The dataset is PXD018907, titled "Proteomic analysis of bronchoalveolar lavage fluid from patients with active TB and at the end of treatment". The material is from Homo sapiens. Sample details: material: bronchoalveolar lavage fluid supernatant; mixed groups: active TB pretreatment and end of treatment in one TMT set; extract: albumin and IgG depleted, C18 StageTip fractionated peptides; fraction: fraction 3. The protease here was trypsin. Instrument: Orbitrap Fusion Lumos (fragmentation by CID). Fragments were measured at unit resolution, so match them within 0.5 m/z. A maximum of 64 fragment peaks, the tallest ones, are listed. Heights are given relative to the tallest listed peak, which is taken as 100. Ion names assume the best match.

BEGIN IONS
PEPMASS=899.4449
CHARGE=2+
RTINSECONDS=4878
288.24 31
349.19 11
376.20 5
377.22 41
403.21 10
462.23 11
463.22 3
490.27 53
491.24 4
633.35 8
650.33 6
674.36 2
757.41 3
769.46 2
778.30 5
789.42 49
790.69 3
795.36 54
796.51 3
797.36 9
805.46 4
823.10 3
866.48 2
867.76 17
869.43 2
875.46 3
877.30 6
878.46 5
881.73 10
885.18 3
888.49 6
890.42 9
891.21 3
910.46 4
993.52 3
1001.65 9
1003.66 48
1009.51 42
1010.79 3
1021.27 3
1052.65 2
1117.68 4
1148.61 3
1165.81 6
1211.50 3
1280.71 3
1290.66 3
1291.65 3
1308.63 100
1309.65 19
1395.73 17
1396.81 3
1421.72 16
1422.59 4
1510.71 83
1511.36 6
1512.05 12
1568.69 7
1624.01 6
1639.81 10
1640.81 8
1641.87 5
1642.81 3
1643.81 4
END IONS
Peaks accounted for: 288.24: y2; 403.21: y3; 795.36: y6; 910.46: y7; 1009.51: y8; 1211.50: y10; 1308.63: y11; 1421.72: y12; 377.22: b1; 490.27: b2; 674.36: b4; 789.42: b5; 888.49: b6; 1003.66: b7; 1117.68: b8; 1280.71: b9; 1395.73: b10; 1510.71: b11; 778.30: y6-NH3; 1290.66: y11-H2O; 349.19: a1; 462.23: a2; 890.42: precursor-H2O(2+); 491.24: b2 isotope; 796.51: y6 isotope; 1309.65: y11 isotope; 1396.81: b10 isotope; 1422.59: y12 isotope
Peptide: [TMT6plex]-FIPSDVDNYDDIR
ID confidence: 99%
PTMs: a TMT 6/10/11-plex tag on the N-terminus | Formula: C77[13C]4H121N18[15N]O27 | Backbone bonds with an ion: 11 of 12 | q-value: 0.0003 | Organism: Homo sapiens | Precursor neutral mass: 1796.875 Da | Cleavage: one end was not made by the enzyme | Order not shown by the fragments: I12-R13